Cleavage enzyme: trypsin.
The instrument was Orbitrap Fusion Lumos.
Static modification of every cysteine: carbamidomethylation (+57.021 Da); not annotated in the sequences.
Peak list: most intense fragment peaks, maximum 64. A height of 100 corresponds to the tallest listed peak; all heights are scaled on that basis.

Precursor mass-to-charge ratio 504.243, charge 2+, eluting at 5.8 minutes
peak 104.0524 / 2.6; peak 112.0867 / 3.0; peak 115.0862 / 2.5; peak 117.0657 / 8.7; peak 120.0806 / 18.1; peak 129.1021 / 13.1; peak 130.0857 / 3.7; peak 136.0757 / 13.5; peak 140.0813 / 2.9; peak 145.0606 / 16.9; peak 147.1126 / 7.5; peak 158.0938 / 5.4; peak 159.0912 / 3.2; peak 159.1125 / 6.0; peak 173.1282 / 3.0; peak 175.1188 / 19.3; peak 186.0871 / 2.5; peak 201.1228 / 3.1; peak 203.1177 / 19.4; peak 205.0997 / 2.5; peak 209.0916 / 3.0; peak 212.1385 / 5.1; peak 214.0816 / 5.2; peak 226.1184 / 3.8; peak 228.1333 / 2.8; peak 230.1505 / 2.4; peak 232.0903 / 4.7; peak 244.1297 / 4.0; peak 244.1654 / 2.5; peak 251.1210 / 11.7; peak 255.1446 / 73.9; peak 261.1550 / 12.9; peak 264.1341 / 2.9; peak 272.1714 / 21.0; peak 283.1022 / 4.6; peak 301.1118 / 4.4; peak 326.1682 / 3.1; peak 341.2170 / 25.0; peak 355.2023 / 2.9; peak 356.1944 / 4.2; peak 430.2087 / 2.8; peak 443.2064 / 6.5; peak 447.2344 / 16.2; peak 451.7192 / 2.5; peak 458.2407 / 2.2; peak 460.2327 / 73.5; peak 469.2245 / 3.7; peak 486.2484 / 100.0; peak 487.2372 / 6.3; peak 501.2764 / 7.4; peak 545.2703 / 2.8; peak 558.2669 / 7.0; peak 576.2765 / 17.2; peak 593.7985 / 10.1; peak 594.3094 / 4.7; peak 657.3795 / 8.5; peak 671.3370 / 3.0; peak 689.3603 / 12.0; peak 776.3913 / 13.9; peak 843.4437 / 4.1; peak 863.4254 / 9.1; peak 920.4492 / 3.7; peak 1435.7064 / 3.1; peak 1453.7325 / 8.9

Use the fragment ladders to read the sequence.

A precursor at m/z 504.243 with charge 2+ means a neutral mass of 1006.471 Da.

y series, C-terminal residue first, counted from water plus a proton (19.018):
y1 147.1126: +128.0948 = K
y2 261.1550: +114.0424 = N
y3 447.2344: +186.0794 = W
y4 576.2765: +129.0421 = E
y5 689.3603: +113.0838 = L/I
y6 776.3913: +87.0310 = S
y7 863.4254: +87.0341 = S
y8 920.4492: +57.0238 = G
Subtract the last y ion from the whole peptide (MH+): 87.03 = S

b series (read from the N-terminus; start 1.007, a proton):
b2 145.0606: +144.0533 = a gap (could be G + S, in either order)
b3 232.0903: +87.0297 = S

Sequence matched: SGSSLEWNK (theoretical mass 1006.472 Da). The masses do not tell L from I, so that choice is not read from the ladders.

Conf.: firm
Peak annotations: y4 (576.2765); b2 (145.0606); y3 (447.2344); y6 (776.3913); y1-H2O (129.1021); y2 (261.1550); y5 (689.3603); y7 (863.4254); a2 (117.0657); y1 (147.1126); y4-H2O (558.2669); b3-H2O (214.0816); b3 (232.0903); b4-H2O (301.1118); y2-NH3 (244.1297); y1-NH3 (130.0857); y8 (920.4492); immonium W (159.0912); y3-NH3 (430.2087); y8-H2O 2+ (451.7192)